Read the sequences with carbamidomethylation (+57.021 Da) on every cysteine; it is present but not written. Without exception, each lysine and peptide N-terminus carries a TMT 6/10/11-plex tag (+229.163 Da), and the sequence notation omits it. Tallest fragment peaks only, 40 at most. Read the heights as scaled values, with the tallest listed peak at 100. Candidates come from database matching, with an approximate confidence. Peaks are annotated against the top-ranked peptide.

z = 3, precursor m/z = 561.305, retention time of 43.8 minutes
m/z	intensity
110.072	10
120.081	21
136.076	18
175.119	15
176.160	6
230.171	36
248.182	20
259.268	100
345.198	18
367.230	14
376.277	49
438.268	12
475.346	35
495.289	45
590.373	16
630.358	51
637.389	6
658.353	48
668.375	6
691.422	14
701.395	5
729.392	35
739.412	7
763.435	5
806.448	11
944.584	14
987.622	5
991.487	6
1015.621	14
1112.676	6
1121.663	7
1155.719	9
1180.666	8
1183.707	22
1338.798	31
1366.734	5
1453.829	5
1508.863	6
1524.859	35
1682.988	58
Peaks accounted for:
376.277  y1
475.346  y2
590.373  y3
691.422  y4
806.448  y5
367.230  b1
438.268  b2
495.289  b3
658.353  b4
729.392  b5
991.487  b7
630.358  a4
701.395  a5
110.072  Imm-H
120.081  Imm-F
136.076  Imm-Y
230.171  whole tag
Best candidate: HAGYAFDTDVK
P(correct): 99%
Alternative assignments: none
Modifications: only the fixed ones
Calculated mass: 1680.8877 Da
Cleavages seen: 10 of 10
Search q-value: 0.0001
Taxon: Bacillus subtilis
Residues the ladder does not order: none

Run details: This one is from Bacillus subtilis PY79. For digestion, trypsin was used. Spectra were acquired on Orbitrap Fusion.